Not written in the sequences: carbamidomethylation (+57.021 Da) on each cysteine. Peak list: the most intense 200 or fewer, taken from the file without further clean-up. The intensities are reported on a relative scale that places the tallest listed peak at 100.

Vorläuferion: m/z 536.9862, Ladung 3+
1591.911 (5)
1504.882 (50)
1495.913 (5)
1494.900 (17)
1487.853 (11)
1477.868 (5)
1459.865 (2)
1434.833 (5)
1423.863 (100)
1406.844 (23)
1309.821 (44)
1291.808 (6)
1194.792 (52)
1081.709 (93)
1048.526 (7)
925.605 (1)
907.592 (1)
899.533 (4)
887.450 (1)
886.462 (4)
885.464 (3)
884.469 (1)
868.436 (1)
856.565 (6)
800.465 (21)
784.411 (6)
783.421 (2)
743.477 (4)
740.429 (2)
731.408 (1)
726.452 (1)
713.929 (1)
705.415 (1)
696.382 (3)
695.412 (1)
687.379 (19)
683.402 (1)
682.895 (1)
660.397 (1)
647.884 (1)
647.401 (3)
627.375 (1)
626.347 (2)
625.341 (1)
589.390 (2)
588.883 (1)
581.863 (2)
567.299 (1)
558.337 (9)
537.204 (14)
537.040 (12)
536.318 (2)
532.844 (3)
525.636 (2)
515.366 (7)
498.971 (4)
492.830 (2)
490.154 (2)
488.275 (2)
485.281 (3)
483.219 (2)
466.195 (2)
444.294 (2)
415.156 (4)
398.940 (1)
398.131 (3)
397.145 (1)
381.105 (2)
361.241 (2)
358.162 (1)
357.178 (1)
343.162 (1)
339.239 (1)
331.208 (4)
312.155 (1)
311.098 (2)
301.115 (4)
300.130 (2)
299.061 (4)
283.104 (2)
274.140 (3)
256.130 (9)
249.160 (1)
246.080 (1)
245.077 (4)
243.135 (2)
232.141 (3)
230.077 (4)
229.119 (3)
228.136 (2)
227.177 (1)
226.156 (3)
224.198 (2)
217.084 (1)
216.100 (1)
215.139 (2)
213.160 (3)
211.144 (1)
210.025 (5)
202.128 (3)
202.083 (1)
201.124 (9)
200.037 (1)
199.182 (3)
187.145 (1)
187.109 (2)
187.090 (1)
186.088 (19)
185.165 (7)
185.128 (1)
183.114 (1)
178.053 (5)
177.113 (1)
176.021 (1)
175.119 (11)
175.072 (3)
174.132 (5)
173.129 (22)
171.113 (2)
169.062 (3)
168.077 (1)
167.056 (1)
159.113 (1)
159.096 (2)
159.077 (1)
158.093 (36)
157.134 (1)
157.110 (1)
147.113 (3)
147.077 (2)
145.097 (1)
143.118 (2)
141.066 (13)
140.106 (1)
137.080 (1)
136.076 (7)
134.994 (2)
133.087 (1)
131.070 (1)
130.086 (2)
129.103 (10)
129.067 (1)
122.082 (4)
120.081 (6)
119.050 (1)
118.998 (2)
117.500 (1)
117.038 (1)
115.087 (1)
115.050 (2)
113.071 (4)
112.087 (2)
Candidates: {"NANDLPKLVEGLK(me3)R": 0.85}
Formula: C71H125N21O21
Monoisotopic mass: 1607.9359 Da
From protein: Elongation factor 2 (EFT1, P32324)
Measured neutral mass: 1607.937 Da
Stretches of unproven order: V9-E10, G11-K13
Fragment annotation:
175.119 y1
515.366 y4
743.477 y6
856.565 y7
492.830 y8²⁺
1081.709 y9
1194.792 y10
1309.821 y11
1423.863 y12
1494.900 y13
498.971 y13³⁺
186.088 b2
300.130 b3
415.156 b4
1434.833 b13
157.110 y1-H2O
726.452 y6-NH3
532.844 y9-NH3²⁺
589.390 y10-NH3²⁺
1291.808 y11-H2O
1406.844 y12-NH3
1477.868 y13-NH3
168.077 b2-H2O
169.062 b2-NH3
283.104 b3-NH3
397.145 b4-H2O
398.131 b4-NH3
567.299 b11-H2O²⁺
158.093 a2
143.118 int. GL-CO
171.113 int. GL
185.165 int. LV-CO
201.124 int. DL-CO
202.083 int. ND-CO
211.144 int. LP
213.160 int. LV
226.156 int. PK
229.119 int. DL
230.077 int. ND
301.115 int. AND
339.239 int. LPK
343.162 int. NDL
112.087 imm(R-NH3)
159.096 a2 isotope
187.090 b2 isotope
202.128 int. DL-CO isotope
1495.913 y13 isotope

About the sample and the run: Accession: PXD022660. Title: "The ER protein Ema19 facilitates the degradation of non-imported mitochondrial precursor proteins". The study covers Chlamydomonas reinhardtii and Saccharomyces cerevisiae. Yeast grown in full glucose medium, glass-bead lysis, GFP-Trap pull-down, on-bead trypsin digest, C18 stage tips; 30 cm C18 column, 90 min gradient, Q Exactive HF, data-dependent top15 HCD. Conditions of this sample: material: cell lysate; medium: full medium with 2% glucose; extract: GFP-Trap co-immunoprecipitation, on-bead tryptic digest. Enzymatic digestion was performed using trypsin. Measurements were performed with Q Exactive HF as the instrument. Fragment m/z values are singly charged equivalents where a charge could be assigned, and as recorded otherwise.